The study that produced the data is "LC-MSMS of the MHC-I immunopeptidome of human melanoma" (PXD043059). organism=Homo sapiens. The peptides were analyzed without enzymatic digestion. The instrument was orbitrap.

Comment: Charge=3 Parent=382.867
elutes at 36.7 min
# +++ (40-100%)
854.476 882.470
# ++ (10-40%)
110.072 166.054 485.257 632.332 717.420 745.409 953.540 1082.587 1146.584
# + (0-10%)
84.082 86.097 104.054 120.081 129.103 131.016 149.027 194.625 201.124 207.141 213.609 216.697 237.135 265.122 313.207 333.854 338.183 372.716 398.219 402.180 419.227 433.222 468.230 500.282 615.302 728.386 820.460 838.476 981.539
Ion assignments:
mz,ion
86.097,imm L/I
104.054,imm M
110.072,imm H
120.081,imm F
166.054,y1
201.124,y2-CH4SO
237.135,internal-HV
265.122,y2
313.207,b2
338.183,y3-CH4SO
398.219,internal-FIH
402.180,y3
433.222,b7-NH3²⁺
468.230,b4-NH3
485.257,b4
615.302,b5-NH3
632.332,b5
717.420,a6
728.386,b6-NH3
745.409,b6
854.476,a7
882.470,b7
953.540,a8
981.539,b8
1146.584,precursor
Assignment: RRGDFIHVM[Oxidation] (0.99)
Mods: oxidation on M9
Elemental formula: C49H79N17O13S
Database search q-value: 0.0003
Observed mass: 1145.579 Da